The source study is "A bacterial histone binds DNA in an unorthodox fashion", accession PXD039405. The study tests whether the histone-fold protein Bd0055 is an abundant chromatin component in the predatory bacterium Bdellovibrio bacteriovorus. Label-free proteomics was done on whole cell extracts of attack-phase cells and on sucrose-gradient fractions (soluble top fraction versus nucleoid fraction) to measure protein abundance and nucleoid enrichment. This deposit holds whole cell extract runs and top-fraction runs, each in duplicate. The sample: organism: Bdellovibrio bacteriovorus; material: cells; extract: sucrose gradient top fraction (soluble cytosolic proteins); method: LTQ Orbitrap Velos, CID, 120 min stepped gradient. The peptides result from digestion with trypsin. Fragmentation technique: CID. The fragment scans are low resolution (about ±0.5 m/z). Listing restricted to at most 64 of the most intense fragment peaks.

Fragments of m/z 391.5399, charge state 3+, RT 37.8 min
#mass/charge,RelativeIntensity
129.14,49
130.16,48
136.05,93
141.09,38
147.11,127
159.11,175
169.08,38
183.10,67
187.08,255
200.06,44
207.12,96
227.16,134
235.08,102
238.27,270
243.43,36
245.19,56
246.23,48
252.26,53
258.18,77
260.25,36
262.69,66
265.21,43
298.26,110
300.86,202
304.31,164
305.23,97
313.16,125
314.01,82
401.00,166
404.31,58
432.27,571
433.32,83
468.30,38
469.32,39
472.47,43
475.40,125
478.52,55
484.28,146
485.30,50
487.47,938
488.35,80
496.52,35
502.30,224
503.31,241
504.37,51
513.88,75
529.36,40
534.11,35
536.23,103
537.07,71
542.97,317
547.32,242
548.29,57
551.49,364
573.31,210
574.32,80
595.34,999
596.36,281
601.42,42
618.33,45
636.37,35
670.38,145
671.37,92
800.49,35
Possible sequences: {"AQRFPAEPEK": "99%"}
Modified residues: none
Formula: C52H81N15O16
Mass error: -0.6 ppm
Share of listed intensity explained: 36%
Cleavages seen: 7 of 9
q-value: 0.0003
Organism: Bdellovibrio bacteriovorus
Neutral mass: 1171.598 Da
Peak annotations: y1-H2O at 129.14; y1 at 147.11; b2-NH3 at 183.10; b2 at 200.06; y2-H2O at 258.18; b5++ at 300.86; b7++ at 401.00; y4-H2O at 484.28; y8++ at 487.47; y4 at 502.30; b4 at 503.31; b4 M+1 at 504.37; b9++ at 513.88; y9++ at 551.49; y5 at 573.31; y5 M+1 at 574.32; y6 at 670.38; b7 at 800.49